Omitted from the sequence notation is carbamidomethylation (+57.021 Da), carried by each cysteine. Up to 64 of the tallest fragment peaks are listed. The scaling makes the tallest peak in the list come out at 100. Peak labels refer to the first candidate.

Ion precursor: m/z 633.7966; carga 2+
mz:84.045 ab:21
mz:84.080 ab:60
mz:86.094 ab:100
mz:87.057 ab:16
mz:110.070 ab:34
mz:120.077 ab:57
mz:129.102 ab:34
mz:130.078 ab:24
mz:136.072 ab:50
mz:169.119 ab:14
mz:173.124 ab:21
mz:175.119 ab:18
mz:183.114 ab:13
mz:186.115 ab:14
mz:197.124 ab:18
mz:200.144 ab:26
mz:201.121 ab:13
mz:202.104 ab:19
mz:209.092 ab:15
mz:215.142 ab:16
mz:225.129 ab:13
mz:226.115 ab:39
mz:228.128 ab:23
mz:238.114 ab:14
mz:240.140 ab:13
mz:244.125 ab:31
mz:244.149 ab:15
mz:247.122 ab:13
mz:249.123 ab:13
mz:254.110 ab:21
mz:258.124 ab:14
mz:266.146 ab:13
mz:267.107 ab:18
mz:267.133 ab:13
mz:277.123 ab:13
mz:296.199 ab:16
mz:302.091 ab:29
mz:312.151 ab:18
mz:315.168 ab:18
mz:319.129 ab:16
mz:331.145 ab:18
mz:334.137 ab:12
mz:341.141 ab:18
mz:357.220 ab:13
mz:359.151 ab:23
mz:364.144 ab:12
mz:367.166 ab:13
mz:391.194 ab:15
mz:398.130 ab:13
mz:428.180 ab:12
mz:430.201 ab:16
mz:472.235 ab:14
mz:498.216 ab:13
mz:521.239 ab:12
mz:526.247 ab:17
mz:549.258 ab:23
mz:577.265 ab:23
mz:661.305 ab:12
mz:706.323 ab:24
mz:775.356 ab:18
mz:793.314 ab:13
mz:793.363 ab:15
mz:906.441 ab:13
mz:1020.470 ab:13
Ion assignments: 247.122 (y2) | 244.125 (b2) | 359.151 (b3) | 430.201 (b4) | 577.265 (b5) | 706.323 (b6) | 793.314 (b7) | 906.441 (b8) | 1020.470 (b9) | 226.115 (b2-H2O) | 341.141 (b3-H2O) | 775.356 (b7-H2O) | 315.168 (SLN internal) | 334.137 (DAF internal) | 84.045 (imm. E-H2O) | 84.080 (imm. K-NH3) | 86.094 (imm. L/I) | 87.057 (imm. N)
Candidates, best first: {"KDDAFESLNLD": "99%"}
Modifications: none
Chemical formula: C54H83N13O22
Precursor mass error: +0.9 ppm
Matched intensity: 36%
Bond coverage: 8 of 10
Specificity: one end was not made by the enzyme
Order not shown by the fragments: K1-D2, L10-D11

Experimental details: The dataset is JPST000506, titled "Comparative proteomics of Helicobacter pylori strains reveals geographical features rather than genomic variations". Sample conditions: organism: Helicobacter pylori. Cleavage enzyme: trypsin.